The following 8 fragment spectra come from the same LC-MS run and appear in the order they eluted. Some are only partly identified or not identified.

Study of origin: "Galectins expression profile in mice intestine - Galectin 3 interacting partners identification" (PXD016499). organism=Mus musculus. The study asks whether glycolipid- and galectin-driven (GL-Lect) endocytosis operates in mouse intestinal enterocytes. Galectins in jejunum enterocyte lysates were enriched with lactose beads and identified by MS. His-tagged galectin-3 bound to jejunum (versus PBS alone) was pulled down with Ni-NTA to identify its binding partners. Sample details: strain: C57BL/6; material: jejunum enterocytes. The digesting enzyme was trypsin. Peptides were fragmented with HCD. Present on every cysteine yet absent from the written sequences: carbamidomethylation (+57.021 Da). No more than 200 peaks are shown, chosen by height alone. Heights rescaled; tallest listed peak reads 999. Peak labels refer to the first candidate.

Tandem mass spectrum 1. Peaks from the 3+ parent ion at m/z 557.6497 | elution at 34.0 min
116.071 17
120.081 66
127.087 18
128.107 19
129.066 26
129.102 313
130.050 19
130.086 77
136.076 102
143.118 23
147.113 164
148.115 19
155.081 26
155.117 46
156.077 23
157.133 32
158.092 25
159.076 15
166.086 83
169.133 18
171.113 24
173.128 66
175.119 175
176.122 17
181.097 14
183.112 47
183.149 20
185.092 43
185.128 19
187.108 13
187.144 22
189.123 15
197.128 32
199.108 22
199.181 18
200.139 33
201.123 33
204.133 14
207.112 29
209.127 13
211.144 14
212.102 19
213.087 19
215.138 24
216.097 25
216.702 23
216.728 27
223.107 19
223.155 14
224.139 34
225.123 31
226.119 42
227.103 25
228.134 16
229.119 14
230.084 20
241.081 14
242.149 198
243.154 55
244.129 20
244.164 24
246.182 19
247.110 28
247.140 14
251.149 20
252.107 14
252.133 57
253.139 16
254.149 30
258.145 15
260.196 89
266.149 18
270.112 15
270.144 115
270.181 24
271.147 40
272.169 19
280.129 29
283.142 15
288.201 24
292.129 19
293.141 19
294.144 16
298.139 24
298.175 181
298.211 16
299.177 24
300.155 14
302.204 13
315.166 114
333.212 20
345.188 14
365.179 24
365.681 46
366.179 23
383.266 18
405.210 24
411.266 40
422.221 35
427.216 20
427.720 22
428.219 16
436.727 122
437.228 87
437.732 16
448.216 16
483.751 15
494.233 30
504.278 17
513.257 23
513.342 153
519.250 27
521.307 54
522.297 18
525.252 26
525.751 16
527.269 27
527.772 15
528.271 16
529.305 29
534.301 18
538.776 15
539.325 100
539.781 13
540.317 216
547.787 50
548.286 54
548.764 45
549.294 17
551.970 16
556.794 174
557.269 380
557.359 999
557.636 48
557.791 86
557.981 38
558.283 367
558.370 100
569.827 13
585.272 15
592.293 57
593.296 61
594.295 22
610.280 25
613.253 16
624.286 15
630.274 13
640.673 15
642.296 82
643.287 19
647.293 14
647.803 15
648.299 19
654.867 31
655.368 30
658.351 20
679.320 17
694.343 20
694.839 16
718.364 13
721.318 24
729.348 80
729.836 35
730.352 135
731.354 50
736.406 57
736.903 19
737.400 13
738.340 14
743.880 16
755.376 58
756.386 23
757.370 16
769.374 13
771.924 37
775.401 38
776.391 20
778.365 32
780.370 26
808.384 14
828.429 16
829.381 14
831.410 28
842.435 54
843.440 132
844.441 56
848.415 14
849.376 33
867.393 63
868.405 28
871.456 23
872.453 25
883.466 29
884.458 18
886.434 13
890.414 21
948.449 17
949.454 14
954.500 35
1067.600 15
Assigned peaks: 136.076 Imm-Y, 158.092 y1-NH3, 175.119 y1, 176.122 y1 iso1, 183.112 b2-NH3, 200.139 b2, 216.097 y4-NH3^2+, 293.141 y5^2+, 345.188 b3-H2O, 448.216 y4, 534.301 y10^2+, 551.970 precursor-NH3^3+, 569.827 y11^2+, 585.272 y5, 624.286 y6-H2O, 642.296 y6, 654.867 y13^2+, 655.368 y13^2+ iso1, 736.406 y14^2+, 736.903 y14^2+ iso1, 737.400 y14^2+ iso2, 738.340 y7-NH3, 755.376 y7, 756.386 y7 iso1, 771.924 y15^2+, 883.466 y8, 954.500 y9, 1067.600 y10
Peptide call: KAYGLALAKLGHASDR - very likely

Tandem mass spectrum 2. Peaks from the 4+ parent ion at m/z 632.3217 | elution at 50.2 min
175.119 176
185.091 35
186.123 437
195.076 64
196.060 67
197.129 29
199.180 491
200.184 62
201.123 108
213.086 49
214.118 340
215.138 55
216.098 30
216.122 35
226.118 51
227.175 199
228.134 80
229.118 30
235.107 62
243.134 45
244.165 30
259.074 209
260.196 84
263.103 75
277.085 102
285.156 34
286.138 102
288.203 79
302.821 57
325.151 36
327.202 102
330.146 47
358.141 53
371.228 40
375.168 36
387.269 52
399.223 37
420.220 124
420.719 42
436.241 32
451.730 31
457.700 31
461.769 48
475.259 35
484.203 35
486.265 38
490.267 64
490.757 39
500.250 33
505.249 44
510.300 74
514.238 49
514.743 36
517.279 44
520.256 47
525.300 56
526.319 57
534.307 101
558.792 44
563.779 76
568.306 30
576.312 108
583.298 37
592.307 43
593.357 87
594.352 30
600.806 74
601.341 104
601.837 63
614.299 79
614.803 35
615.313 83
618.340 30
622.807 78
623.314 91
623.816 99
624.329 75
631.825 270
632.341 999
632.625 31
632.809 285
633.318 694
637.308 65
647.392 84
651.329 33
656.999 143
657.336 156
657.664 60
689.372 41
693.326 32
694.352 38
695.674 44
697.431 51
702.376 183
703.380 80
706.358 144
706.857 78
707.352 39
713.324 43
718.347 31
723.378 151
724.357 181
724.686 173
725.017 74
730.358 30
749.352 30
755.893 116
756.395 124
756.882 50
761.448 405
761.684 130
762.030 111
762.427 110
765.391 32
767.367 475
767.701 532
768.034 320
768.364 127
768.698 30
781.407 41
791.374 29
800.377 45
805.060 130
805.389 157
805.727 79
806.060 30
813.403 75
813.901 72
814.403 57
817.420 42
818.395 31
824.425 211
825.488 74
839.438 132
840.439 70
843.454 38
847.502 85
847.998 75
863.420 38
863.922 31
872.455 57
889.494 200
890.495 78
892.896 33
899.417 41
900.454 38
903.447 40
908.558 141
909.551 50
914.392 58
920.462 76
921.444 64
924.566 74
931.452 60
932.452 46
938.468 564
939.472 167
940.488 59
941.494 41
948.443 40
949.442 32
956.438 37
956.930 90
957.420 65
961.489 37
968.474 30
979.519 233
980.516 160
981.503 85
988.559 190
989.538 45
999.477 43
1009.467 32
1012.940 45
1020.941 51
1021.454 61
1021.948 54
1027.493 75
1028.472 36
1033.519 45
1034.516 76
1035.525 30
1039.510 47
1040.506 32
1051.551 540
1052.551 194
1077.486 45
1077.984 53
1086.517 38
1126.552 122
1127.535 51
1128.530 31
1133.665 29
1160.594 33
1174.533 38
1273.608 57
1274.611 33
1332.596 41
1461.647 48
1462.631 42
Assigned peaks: 199.180 a2, 200.184 a2 iso1, 227.175 b2, 260.196 y2, 371.228 y3-NH3, 420.220 y7^2+, 420.719 y7^2+ iso1, 505.249 b9-NH3^2+, 520.256 y9^2+, 563.779 y10^2+, 637.308 y11^2+, 656.999 y17^3+, 657.336 y17^3+ iso1, 702.376 y6, 703.380 y6 iso1, 724.357 y19^3+, 724.686 y19^3+ iso1, 725.017 y19^3+ iso2, 767.367 y20^3+, 767.701 y20^3+ iso1, 768.034 y20^3+ iso2, 768.364 y20^3+ iso3, 805.060 y21^3+, 805.389 y21^3+ iso1, 805.727 y21^3+ iso2, 806.060 y21^3+ iso3, 839.438 y7, 840.439 y7 iso1, 863.420 y15^2+, 863.922 y15^2+ iso1, 968.474 y8, 1033.519 y18-H2O^2+, 1039.510 y9, 1040.506 y9 iso1, 1126.552 y10, 1273.608 y11, 1274.611 y11 iso1
Peptide call: LLESDSRPQNLFSAEHGQEQLK - very likely
Apparently also in the isolation window: EM(ox)VQNLM(ox)VLR, charge 2, m/z 632.82; its peaks: 175.119 y1, 277.085 b2, 288.203 y2, 387.269 y3, 534.307 y4, 647.392 y5, 889.494 y7, 988.559 y8

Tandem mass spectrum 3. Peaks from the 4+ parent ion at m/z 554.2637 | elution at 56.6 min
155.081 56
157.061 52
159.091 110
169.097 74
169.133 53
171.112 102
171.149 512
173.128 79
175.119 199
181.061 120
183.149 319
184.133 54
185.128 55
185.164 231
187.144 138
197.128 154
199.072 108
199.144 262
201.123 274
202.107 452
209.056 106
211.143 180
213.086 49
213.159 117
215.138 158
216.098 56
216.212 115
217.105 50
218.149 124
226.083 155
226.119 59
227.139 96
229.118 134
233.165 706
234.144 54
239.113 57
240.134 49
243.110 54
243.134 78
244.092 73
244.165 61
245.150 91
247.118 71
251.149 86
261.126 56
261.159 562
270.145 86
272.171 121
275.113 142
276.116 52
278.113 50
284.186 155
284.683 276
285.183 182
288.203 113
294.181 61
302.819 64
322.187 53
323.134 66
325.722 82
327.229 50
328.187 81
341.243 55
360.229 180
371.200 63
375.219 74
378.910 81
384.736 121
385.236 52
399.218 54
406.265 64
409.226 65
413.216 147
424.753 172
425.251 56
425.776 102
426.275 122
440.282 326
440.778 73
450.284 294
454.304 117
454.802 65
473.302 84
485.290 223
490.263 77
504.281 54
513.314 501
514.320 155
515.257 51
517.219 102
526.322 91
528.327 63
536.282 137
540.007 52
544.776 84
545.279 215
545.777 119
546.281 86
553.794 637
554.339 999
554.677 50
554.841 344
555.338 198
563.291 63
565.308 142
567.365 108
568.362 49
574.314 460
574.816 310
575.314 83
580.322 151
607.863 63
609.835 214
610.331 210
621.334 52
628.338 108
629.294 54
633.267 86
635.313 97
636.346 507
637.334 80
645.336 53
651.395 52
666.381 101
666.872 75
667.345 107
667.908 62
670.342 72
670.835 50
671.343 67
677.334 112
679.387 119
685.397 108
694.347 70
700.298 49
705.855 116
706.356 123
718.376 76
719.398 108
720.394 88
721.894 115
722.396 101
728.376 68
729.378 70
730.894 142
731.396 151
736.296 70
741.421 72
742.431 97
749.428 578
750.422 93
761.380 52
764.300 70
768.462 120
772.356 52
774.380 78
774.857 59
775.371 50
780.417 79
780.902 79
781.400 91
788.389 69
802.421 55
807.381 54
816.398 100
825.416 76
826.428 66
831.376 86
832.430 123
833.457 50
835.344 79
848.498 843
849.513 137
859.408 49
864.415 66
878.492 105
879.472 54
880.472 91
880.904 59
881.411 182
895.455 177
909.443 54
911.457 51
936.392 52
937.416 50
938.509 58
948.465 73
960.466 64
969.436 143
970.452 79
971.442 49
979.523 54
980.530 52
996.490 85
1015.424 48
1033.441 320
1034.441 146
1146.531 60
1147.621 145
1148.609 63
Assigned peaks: 216.098 a2, 226.083 b2-H2O, 234.144 y2, 244.092 b2, 323.134 b3-H2O, 371.200 y3, 517.219 y9^2+, 536.282 b5-NH3, 633.267 y5, 667.345 b6, 764.300 y6, 831.376 y14^2+, 835.344 y7, 880.904 y15^2+, 936.392 y8, 1015.424 y9-H2O, 1033.441 y9, 1034.441 y9 iso1, 1146.531 y10
Peptide call: ENPLVNYTHLPTAMM(ox)DHSK - very likely
Apparently also in the isolation window: VVEIAPATHLDPQLR, charge 3, m/z 553.65; its peaks: 175.119 y1, 199.144 b2, 288.203 y2, 328.187 b3, 513.314 y4, 628.338 y5, 741.421 y6, 1147.621 y10

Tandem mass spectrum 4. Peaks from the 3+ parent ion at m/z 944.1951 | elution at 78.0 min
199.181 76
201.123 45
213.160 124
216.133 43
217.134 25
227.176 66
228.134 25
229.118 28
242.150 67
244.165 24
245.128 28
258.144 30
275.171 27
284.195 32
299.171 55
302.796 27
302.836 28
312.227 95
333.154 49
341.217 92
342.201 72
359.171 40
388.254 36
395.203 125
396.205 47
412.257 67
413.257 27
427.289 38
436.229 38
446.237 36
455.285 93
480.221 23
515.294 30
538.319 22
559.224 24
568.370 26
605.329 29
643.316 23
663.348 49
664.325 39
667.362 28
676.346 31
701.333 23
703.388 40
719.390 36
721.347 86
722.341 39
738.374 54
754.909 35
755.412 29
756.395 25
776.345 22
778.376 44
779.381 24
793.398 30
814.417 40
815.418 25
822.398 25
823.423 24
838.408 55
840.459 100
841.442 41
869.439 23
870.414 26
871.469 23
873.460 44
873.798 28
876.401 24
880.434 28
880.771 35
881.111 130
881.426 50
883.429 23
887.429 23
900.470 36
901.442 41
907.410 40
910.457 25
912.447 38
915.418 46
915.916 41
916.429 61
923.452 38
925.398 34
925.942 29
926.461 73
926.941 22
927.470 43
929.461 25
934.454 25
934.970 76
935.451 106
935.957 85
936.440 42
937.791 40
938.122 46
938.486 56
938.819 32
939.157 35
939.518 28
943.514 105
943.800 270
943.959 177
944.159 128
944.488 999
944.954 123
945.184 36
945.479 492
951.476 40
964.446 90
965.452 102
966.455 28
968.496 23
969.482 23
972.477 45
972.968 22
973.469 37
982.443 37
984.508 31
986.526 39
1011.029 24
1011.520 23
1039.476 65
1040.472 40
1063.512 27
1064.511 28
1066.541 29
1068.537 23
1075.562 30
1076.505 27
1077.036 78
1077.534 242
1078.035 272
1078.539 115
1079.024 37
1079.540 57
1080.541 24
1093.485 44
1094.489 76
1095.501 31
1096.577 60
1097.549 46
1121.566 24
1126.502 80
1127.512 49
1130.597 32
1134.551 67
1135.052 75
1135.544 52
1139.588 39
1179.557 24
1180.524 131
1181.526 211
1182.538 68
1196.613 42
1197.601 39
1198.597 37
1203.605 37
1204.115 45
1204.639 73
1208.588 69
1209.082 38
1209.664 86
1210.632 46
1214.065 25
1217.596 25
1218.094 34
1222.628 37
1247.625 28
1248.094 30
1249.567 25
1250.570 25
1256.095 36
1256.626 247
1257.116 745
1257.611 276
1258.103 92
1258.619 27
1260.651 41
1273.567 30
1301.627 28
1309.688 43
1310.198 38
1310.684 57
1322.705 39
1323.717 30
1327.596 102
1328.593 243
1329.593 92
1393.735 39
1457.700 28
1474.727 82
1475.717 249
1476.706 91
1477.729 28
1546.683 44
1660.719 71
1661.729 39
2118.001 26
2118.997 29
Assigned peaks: 213.160 b2, 258.144 y2-NH3, 275.171 y2, 312.227 b3, 388.254 y3, 605.329 y10^2+, 703.388 y6, 719.390 b12^2+, 754.909 b13^2+, 755.412 b13^2+ iso1, 823.423 y7-NH3, 840.459 y7, 951.476 y8-NH3, 968.496 y8, 1011.029 y17^2+, 1096.577 y9, 1130.597 y19-NH3^2+, 1209.664 y10, 1309.688 y22^2+, 1310.198 y22^2+ iso1
Peptide call: IVVLEQKEQELQAIIQQHSIDLQK - very likely

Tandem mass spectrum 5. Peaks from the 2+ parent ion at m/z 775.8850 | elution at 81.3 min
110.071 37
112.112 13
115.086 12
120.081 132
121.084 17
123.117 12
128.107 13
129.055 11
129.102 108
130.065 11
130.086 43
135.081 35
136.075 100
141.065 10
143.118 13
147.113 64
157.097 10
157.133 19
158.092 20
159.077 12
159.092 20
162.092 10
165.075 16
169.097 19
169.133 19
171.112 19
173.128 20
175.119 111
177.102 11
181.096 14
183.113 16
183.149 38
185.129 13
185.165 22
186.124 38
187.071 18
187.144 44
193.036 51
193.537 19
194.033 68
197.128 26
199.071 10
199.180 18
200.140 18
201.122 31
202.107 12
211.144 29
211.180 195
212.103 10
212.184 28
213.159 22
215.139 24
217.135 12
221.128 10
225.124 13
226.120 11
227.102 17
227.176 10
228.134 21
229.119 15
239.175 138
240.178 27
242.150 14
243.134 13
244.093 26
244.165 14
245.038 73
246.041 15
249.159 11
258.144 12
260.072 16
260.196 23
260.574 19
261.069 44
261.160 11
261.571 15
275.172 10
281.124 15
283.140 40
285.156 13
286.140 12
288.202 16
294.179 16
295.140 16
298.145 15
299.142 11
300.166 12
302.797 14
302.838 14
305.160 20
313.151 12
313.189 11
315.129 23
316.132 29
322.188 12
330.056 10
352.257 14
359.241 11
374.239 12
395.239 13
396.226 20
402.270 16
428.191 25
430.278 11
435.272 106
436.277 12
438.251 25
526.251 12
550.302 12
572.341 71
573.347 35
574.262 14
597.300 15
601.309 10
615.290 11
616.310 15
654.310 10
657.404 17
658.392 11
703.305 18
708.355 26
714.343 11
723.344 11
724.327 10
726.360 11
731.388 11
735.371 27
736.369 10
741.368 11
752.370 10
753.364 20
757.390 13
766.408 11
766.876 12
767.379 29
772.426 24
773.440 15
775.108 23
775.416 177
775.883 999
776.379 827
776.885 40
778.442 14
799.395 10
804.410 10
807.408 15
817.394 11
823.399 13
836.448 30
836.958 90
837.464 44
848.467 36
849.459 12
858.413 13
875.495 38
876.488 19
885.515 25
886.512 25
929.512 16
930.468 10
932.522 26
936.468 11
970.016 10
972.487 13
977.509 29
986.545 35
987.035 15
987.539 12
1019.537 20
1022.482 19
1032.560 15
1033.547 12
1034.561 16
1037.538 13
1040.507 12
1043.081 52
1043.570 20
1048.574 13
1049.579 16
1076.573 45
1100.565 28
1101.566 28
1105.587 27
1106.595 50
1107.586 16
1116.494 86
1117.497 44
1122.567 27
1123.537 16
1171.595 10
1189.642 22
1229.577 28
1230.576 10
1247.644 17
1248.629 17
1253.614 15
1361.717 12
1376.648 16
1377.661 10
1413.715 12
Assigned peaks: -
Peptide call: no confident match

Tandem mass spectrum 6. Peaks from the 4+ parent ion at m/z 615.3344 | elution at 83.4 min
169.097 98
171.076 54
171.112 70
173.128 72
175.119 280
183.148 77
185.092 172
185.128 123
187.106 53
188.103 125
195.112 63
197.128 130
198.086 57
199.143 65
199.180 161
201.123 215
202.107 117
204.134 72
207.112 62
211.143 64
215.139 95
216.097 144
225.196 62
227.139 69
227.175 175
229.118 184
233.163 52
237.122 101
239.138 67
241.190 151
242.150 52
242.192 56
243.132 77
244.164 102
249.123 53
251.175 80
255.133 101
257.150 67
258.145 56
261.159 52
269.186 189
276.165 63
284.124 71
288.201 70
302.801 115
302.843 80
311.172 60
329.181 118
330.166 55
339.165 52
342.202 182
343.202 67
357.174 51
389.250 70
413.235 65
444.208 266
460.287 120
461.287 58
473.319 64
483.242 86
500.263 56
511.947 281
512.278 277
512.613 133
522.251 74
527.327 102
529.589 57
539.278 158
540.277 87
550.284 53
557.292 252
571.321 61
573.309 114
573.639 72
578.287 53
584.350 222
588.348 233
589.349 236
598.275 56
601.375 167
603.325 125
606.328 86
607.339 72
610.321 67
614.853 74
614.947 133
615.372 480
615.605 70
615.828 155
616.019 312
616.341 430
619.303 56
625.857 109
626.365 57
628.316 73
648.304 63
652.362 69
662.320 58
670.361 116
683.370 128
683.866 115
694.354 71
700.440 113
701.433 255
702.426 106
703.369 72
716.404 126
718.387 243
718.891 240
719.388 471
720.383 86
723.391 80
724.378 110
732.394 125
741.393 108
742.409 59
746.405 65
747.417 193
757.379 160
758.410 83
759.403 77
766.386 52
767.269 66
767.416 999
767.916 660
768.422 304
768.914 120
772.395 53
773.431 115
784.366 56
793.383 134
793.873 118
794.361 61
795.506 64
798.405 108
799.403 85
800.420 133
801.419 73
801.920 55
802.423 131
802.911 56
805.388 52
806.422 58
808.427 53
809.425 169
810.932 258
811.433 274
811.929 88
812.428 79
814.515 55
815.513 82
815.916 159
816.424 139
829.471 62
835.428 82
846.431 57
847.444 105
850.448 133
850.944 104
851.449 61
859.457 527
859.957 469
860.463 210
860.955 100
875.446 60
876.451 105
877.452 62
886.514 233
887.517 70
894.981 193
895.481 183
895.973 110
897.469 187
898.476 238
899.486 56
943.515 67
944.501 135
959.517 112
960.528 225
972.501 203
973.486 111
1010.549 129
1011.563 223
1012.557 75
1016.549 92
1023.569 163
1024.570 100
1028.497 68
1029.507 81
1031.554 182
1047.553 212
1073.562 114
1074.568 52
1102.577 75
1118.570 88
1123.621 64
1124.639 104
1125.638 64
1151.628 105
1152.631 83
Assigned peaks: 188.103 a2, 198.086 b2-H2O, 216.097 b2, 284.124 internal PAD, 311.172 b3-H2O, 329.181 b3, 330.166 internal TLD, 342.202 internal LDL, 343.202 internal LDL iso1, 413.235 internal DLIA, 444.208 b4, 473.319 y4, 511.947 y13^3+, 512.278 y13^3+ iso1, 512.613 y13^3+ iso2, 539.278 b5-H2O, 540.277 b5-H2O iso1, 557.292 b5, 573.309 y15^3+, 573.639 y15^3+ iso1, 584.350 y5-NH3, 601.375 y5, 625.857 y10^2+, 648.304 internal PADVQH, 652.362 b6-H2O, 683.370 y11^2+, 683.866 y11^2+ iso1, 700.440 y6, 724.378 b7-NH3, 758.410 y13-H2O^2+, 767.416 y13^2+, 767.916 y13^2+ iso1, 768.422 y13^2+ iso2, 802.423 y14-NH3^2+, 810.932 y14^2+, 811.433 y14^2+ iso1, 811.929 y14^2+ iso2, 812.428 y14^2+ iso3, 850.448 y15-H2O^2+, 850.944 y15-H2O^2+ iso1, 851.449 y15-H2O^2+ iso2, 859.457 y15^2+, 859.957 y15^2+ iso1, 860.463 y15^2+ iso2, 886.514 y7, 887.517 y7 iso1, 894.981 y16^2+, 895.481 y16^2+ iso1, 1023.569 y8, 1024.570 y8 iso1, 1151.628 y9, 1152.631 y9 iso1
Peptide call: NTLDLIAPSPADVQHWVQGLRK - near certain

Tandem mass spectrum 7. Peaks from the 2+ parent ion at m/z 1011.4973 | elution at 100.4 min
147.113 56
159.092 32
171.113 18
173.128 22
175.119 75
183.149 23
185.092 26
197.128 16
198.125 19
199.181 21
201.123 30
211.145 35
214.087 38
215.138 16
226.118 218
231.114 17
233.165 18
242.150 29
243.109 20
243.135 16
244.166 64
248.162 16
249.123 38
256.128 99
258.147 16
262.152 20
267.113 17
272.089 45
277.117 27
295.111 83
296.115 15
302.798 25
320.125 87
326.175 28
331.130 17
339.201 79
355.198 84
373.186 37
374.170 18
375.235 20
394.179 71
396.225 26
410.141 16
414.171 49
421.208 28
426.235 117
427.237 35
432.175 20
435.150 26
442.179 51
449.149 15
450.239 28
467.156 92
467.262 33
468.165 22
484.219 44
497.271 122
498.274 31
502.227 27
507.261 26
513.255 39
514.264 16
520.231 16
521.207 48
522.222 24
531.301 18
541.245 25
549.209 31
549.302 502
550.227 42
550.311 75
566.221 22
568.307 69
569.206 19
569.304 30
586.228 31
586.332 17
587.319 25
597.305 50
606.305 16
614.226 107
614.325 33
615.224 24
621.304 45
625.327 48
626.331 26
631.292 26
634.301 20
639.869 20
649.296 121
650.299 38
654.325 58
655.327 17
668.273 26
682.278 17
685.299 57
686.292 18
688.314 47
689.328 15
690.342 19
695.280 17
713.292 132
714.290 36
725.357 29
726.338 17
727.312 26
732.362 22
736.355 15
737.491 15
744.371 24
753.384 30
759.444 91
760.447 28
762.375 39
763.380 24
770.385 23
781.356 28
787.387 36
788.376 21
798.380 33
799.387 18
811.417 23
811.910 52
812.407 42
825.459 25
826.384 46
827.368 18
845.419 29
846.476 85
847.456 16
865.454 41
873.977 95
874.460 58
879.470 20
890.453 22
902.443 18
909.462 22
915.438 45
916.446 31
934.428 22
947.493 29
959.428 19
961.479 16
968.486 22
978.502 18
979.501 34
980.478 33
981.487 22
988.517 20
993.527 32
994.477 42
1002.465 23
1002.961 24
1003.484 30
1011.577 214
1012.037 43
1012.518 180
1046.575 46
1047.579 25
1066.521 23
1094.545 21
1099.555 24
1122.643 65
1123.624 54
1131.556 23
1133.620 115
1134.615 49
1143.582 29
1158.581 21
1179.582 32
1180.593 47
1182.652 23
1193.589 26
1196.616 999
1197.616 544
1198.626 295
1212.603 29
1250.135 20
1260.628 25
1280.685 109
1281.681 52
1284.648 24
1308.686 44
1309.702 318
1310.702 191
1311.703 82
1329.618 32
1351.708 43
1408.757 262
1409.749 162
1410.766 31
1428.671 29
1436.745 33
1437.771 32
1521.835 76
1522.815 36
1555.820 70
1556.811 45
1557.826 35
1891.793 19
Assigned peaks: -
Peptide call: unknown
Seems to contain ions of: EFPQLGAFSSLSPIPGFTK, charge 2, m/z 1012.03; its peaks: 147.113 y1, 248.162 y2, 277.117 b2, 374.170 b3, 502.227 b4, 549.302 y5, 759.444 y7, 846.476 y8, 1133.620 y11, 1280.685 y12, 1521.835 y15

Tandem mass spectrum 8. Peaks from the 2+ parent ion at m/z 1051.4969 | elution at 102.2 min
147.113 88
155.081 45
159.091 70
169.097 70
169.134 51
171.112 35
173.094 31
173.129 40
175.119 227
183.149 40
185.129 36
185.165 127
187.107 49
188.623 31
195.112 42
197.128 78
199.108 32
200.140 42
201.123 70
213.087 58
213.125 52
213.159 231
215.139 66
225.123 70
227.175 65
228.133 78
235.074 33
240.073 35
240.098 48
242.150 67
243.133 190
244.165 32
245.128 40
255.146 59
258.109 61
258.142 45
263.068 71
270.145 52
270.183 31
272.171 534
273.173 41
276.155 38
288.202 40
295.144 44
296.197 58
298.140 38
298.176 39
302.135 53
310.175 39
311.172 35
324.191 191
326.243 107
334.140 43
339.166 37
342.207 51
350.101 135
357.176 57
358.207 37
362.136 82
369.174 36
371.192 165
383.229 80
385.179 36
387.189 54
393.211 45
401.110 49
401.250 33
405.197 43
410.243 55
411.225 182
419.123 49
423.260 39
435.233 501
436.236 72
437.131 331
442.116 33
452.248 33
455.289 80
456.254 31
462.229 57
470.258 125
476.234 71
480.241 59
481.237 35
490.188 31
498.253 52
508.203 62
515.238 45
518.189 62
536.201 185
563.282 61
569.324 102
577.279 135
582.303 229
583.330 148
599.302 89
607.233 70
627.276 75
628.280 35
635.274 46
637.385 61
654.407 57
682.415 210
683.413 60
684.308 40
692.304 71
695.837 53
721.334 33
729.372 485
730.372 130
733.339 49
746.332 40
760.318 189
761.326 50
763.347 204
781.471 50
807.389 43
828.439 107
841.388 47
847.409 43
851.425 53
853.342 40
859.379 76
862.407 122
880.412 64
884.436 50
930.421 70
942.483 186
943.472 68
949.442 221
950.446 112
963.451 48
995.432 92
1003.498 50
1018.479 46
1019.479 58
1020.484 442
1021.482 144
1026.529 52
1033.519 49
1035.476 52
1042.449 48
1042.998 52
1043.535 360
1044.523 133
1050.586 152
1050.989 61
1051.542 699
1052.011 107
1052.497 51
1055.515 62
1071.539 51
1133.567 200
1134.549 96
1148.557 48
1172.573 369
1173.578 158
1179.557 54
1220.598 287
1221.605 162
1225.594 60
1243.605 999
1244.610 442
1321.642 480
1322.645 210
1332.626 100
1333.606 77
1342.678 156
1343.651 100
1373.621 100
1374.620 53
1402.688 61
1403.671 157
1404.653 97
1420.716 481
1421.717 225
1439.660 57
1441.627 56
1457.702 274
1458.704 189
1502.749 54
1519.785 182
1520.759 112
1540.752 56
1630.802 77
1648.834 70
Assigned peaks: 169.097 internal VS-H2O, 171.112 internal VA, 175.119 y1, 185.165 internal LV-CO, 187.107 internal VS, 197.128 a2, 213.159 internal LV, 225.123 b2, 235.074 internal SM(ox), 255.146 y2-NH3, 263.068 internal M(ox)D, 272.171 y2, 273.173 y2 iso1, 295.144 internal FF, 296.197 a3, 302.135 internal AET, 324.191 b3, 350.101 internal SM(ox)D, 362.136 internal M(ox)DV, 383.229 a4, 393.211 b4-H2O, 411.225 b4, 435.233 y3, 436.236 y3 iso1, 437.131 internal SSM(ox)D, 470.258 a5, 480.241 b5-H2O, 498.253 b5, 582.303 y4, 627.276 b6-H2O, 628.280 b6-H2O iso1, 729.372 y5, 730.372 y5 iso1, 760.318 b7, 761.326 b7 iso1, 828.439 y6, 859.379 b8, 930.421 b9, 942.483 y7, 1043.535 y8, 1172.573 y9, 1173.578 y9 iso1, 1225.594 y10-H2O, 1243.605 y10, 1244.610 y10 iso1, 1342.678 y11, 1373.621 b13, 1374.620 b13 iso1, 1457.702 y12, 1458.704 y12 iso1
Peptide call: (pyro)-QLVSSM(ox)DVAETNVFFYPR - near certain